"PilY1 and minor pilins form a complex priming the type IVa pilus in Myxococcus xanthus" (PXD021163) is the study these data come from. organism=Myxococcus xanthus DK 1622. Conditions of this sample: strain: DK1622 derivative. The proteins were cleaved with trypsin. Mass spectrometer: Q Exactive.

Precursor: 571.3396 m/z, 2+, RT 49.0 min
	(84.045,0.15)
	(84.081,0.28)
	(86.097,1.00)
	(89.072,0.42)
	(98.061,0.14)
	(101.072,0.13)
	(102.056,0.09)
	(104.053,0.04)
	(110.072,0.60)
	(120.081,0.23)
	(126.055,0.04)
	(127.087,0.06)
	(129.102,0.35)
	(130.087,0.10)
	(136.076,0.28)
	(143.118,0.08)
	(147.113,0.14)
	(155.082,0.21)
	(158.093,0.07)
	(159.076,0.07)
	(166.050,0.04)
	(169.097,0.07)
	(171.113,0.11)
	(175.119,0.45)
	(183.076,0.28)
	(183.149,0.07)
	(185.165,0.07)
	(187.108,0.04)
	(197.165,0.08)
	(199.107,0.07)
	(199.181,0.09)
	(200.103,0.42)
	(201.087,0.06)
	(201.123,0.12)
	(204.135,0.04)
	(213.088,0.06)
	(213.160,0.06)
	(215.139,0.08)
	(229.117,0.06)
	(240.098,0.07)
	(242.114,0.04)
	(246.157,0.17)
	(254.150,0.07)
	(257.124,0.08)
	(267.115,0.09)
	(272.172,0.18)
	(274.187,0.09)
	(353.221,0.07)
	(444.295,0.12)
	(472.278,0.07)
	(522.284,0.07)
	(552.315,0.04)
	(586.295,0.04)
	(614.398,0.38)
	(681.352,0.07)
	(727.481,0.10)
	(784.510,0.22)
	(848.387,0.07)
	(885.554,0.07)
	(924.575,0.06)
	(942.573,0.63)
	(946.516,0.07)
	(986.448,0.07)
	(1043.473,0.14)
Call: AQGTGLGLAVVR
Conf.: almost certain
Other contenders: none
Modifications: none
Matched intensity: 47%
Cleavages seen: 8 of 11
Protein match: histidine kinase (MXAN_1077, Q1DDD6)
Location: 784-795
Observed mass: 1140.665 Da
Peaks accounted for: 84.045 -> Q-NH3 immonium | 86.097 -> L/I immonium | 101.072 -> Q immonium | 143.118 -> int GL-CO | 158.093 -> y1-NH3 | 159.076 -> int GT | 171.113 -> int GL | 175.119 -> y1 | 183.076 -> b2-NH3 | 200.103 -> b2 | 240.098 -> b3-NH3 | 257.124 -> b3 | 274.187 -> y2 | 444.295 -> y4 | 614.398 -> y6 | 681.352 -> b8-NH3 | 727.481 -> y7 | 784.510 -> y8 | 885.554 -> y9 | 942.573 -> y10